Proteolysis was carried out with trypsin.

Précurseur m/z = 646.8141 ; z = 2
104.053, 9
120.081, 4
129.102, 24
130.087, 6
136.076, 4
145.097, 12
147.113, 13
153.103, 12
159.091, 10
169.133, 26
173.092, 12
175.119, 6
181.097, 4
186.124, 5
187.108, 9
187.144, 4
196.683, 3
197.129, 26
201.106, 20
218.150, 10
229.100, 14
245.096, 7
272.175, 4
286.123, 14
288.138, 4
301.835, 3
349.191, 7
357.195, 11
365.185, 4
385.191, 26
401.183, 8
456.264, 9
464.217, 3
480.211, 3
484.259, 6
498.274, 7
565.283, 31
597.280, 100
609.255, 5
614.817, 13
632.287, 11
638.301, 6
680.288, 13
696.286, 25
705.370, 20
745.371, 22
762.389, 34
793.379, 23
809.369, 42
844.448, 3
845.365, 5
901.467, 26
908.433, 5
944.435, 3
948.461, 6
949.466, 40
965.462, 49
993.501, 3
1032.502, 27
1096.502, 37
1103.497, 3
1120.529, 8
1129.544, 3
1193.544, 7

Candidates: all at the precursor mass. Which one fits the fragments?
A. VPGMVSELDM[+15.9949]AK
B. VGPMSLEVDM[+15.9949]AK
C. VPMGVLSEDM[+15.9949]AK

Which one? C, VPMGVLSEDM[+15.9949]AK. b and y ions matched: 12 for A, 8 for B and 15 for C.

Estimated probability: 99%
Peaks accounted for: y1 = 147.113, y2 = 218.150, y3 = 365.185, y4 = 480.211, y5 = 609.255, y6 = 696.286, y7 = 809.369, y8 = 908.433, y9 = 965.462, y10 = 1096.502, y11 = 1193.544, y11(2+) = 597.280, b2 = 197.129, b4 = 385.191, b5 = 484.259, y1-18 = 129.102, y1-17 = 130.087, y6-64 = 632.287, y7-64 = 745.371, y9-64 = 901.467, y10-64 = 1032.502, y11-64(2+) = 565.283, a2 = 169.133, a4 = 357.195, a5 = 456.264, prec-64(2+) = 614.817, prec-17(2+) = 638.301, internal PM-28 = 201.106, internal PM = 229.100, internal PMG = 286.123, internal MGV = 288.138, internal PMGVL = 498.274, M immonium = 104.053